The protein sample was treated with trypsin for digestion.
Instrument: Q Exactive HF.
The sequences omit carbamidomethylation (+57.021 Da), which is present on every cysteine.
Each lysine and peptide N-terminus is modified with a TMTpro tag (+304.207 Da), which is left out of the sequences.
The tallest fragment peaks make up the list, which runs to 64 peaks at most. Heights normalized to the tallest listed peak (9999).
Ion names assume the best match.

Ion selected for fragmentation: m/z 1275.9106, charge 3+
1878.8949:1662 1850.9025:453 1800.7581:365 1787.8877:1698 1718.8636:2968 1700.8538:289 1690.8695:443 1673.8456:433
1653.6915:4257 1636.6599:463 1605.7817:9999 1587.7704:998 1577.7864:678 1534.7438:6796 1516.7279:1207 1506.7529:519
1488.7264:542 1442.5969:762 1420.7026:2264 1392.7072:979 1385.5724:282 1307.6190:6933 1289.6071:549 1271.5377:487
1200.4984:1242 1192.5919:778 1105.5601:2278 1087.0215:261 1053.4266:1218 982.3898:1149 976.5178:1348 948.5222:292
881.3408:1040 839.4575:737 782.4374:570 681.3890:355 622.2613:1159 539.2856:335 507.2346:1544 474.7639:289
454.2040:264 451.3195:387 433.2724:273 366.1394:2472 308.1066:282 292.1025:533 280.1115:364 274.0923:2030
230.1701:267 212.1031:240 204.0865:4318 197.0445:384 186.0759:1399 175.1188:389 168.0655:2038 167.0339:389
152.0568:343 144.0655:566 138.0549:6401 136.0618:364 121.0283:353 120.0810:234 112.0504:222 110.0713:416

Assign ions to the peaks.
110.0713 -> imm. H, 120.0810 -> imm. F, 175.1188 -> y1, 212.1031 -> PN internal, 280.1115 -> CF-CO internal, 308.1066 -> CF internal, 433.2724 -> b1, 454.2040 -> PNGNA internal, 507.2346 -> y4, 622.2613 -> y5, 681.3890 -> b3, 782.4374 -> b4, 839.4575 -> b5, 881.3408 -> y8, 948.5222 -> a6, 976.5178 -> b6, 982.3898 -> y9, 1053.4266 -> y10, 1087.0215 -> b16++, 1105.5601 -> b7, 1192.5919 -> b8, 1200.4984 -> y11, 1271.5377 -> y12, 1289.6071 -> b9-H2O, 1307.6190 -> b9, 1385.5724 -> y13, 1392.7072 -> a10, 1420.7026 -> b10, 1442.5969 -> y14, 1506.7529 -> a11, 1516.7279 -> b11-H2O, 1534.7438 -> b11, 1577.7864 -> a12, 1587.7704 -> b12-H2O, 1605.7817 -> b12, 1636.6599 -> y16-NH3, 1653.6915 -> y16, 1690.8695 -> a13, 1700.8538 -> b13-H2O, 1718.8636 -> b13, 1800.7581 -> y17, 1850.9025 -> a14, 1878.8949 -> b14

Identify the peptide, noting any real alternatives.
{"QTFTGHESDINAICFFPNGNAFATGSDDATCR": "99%"}

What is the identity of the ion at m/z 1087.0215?
The peak at m/z 1087.0215 is assigned to b16++, which represents the first 16 residues (QTFTGHESDINAICFF), charge 2+.